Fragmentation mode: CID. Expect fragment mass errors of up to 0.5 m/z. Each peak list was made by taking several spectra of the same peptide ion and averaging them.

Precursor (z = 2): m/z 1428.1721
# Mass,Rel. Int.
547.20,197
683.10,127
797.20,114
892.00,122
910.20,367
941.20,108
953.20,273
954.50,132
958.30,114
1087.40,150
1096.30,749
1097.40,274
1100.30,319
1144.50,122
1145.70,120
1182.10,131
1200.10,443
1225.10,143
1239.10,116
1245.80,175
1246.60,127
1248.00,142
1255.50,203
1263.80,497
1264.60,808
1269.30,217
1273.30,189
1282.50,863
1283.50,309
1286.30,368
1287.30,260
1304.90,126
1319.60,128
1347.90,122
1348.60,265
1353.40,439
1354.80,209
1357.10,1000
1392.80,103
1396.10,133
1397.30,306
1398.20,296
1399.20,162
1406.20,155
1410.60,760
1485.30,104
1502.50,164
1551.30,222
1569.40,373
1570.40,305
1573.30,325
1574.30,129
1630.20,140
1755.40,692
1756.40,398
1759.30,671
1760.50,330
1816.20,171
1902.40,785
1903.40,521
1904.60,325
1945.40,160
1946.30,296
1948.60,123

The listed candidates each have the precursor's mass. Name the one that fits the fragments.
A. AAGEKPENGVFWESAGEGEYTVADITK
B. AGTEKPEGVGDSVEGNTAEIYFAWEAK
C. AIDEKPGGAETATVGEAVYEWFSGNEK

A, AAGEKPENGVFWESAGEGEYTVADITK.

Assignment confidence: firm
Peak assignments: y5 = 547.20, y8 = 910.20, y10 = 1096.30, y11 = 1225.10, y12 = 1282.50, y13 = 1353.40, y15 = 1569.40, y16 = 1755.40, y17 = 1902.40, y22^2+ = 1200.10, y23^2+ = 1263.80, y25^2+ = 1357.10, b7 = 683.10, b8 = 797.20, b10 = 953.20, b11 = 1100.30, b12 = 1286.30, b14 = 1502.50, b15 = 1573.30, b17 = 1759.30, b19 = 1945.40, b24^2+ = 1248.00, b26^2+ = 1354.80, b12-17 = 1269.30, b13-18 = 1397.30, b14-17 = 1485.30, y10 iso1 = 1097.40, y12 iso1 = 1283.50, b12 iso1 = 1287.30, b13-18 iso1 = 1398.20, y15 iso1 = 1570.40, b15 iso1 = 1574.30, y16 iso1 = 1756.40, b17 iso1 = 1760.50, y17 iso1 = 1903.40